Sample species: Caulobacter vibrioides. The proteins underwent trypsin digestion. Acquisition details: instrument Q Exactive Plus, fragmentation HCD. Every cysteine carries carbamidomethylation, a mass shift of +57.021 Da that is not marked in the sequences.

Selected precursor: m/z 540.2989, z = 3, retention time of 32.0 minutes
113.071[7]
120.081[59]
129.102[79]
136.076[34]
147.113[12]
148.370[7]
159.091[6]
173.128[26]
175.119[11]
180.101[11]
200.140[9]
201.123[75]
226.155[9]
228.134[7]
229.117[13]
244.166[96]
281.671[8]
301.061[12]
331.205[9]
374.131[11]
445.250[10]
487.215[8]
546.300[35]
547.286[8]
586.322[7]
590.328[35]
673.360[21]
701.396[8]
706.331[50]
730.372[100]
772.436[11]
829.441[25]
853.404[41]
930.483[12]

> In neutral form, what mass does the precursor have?
1617.875 Da, calculated as (m/z − 1.00728) × 3.

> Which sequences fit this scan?
AKLNYVTVGSNDLPK, probability 99%

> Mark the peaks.
730.37 is y7, 244.17 is y2, 129.10 is y1-H2O, 201.12 is int(VT), 590.33 is b5, 136.08 is Imm-Y, 173.13 is int(VT-CO), 829.44 is y8, 673.36 is y6, 229.12 is int(DL), 147.11 is y1, 930.48 is y9, 772.44 is b7-H2O, 374.13 is int(GSND), 226.16 is y2-H2O, 200.14 is b2, 586.32 is y5, 228.13 is int(LN)